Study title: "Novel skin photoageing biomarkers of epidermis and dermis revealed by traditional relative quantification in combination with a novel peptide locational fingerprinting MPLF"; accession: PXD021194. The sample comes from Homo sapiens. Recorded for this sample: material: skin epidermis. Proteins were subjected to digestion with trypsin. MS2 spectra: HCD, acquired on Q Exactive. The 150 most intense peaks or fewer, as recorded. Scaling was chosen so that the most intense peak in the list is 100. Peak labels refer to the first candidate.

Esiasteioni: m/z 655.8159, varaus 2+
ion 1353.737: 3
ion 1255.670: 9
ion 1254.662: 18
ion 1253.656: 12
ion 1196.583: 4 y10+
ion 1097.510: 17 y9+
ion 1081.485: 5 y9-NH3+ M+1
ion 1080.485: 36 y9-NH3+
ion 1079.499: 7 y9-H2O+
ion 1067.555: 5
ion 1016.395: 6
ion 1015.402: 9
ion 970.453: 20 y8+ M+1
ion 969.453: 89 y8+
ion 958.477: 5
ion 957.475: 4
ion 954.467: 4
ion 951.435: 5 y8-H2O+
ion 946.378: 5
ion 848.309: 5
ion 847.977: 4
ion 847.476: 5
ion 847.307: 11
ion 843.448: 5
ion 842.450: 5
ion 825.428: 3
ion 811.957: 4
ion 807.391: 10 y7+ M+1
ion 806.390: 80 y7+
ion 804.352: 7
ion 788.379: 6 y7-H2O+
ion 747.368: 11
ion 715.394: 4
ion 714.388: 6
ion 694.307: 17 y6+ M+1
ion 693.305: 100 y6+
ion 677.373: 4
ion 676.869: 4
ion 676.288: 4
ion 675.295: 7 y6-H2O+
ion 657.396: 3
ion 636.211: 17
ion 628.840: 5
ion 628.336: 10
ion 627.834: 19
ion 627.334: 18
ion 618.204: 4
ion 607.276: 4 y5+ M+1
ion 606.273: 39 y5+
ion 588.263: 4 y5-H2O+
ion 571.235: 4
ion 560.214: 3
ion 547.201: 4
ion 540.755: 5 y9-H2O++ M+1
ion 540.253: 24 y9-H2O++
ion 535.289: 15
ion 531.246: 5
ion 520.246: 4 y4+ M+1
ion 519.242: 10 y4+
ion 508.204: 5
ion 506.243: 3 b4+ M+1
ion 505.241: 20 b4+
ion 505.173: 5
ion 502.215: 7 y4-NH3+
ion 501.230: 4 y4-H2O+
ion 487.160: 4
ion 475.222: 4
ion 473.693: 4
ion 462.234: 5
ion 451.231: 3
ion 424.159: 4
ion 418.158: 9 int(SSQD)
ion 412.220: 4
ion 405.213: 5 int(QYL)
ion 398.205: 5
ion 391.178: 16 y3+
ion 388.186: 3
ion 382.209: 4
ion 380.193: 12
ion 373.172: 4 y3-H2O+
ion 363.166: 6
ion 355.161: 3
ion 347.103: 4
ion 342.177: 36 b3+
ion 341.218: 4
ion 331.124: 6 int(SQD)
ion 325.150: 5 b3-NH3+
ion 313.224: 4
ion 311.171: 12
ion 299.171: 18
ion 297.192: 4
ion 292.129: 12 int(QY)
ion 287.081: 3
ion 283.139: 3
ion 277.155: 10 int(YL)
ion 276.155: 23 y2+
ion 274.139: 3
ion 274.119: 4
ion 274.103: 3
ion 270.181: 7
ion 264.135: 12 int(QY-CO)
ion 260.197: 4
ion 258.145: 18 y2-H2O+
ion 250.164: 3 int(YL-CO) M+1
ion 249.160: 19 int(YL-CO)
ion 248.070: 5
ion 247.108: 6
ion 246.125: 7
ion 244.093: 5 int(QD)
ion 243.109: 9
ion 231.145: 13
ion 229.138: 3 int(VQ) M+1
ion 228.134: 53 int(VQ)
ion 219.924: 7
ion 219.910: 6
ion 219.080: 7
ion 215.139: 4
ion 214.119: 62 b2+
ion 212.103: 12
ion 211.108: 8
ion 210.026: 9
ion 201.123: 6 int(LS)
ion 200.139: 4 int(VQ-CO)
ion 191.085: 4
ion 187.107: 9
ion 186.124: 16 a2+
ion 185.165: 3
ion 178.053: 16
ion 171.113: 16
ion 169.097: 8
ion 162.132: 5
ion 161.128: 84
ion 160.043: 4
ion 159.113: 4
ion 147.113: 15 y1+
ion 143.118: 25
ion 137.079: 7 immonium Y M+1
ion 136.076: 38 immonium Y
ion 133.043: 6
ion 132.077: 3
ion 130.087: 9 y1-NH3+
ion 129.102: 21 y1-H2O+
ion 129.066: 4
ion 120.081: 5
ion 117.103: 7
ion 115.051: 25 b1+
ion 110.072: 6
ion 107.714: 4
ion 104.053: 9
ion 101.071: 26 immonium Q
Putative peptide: [+43.0058]-AVQYLSSQDEK
Confidence in the match: 90%
Runners-up: none
Elemental formula: C55H87N15O22; Monoisotopic mass: 1309.6150 Da; Share of listed intensity explained: 58%; Backbone bonds with an ion: 10 of 10; Protein match: Plakophilin-1 (PKP1, Q13835); Measured neutral mass: 1309.617 Da; Stretches of unproven order: none